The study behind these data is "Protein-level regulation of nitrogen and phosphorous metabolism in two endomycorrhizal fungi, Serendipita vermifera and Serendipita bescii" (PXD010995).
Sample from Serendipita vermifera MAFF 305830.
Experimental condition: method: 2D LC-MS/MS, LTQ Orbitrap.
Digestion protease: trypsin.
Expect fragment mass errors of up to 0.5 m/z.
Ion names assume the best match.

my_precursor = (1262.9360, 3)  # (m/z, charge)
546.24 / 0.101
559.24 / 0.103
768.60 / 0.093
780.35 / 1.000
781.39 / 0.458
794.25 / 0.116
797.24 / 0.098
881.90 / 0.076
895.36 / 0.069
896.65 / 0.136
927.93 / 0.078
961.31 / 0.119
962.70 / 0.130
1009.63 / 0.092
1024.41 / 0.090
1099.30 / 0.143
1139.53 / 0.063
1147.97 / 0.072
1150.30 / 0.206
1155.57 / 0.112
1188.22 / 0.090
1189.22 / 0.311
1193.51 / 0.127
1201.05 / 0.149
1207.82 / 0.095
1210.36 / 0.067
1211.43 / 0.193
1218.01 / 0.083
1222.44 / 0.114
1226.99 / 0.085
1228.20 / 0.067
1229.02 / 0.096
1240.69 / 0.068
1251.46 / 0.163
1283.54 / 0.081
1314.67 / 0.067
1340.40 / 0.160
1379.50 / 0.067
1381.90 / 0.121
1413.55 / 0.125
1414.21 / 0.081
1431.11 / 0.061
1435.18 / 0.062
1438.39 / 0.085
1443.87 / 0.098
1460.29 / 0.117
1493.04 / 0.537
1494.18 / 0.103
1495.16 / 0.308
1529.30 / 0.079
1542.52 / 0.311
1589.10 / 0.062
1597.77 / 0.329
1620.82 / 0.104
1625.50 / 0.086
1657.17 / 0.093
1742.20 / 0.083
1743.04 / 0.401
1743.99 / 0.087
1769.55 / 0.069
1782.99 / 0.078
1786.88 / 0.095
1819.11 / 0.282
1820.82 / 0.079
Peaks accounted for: 546.24 -> y5, 780.35 -> y7 +PH, 895.36 -> y8 +D, 1251.46 -> y12, 1625.50 -> y16, 1155.57 -> y22^2, 1283.54 -> y24^2 +QQ, 1340.40 -> y25^2 +I, 1413.55 -> y26^2 +F, 1493.04 -> y28^2 +TG, 1542.52 -> y29^2 +V, 961.31 -> b9, 1819.11 -> b16, 1024.41 -> b18^2 +N[Deamidated]I, 1743.04 -> b33^2, 1210.36 -> y23-H2O^2, 1495.16 -> b28-H2O^2, 1193.51 -> a11, 781.39 -> y7+i
Candidate peptides:
* TPDYVQVTGFIQQDLIN[Deamidated]IDATDSGGELDPHGADQR, doubtful
* TPDYVQVTGFIQQDLINIDATDSGGELDPHGADQ[Deamidated]R, doubtful
* TPDYVQVTGFIQ[Deamidated]QDLINIDATDSGGELDPHGADQR, doubtful
* TPDYVQVTGFIQQ[Deamidated]DLINIDATDSGGELDPHGADQR, doubtful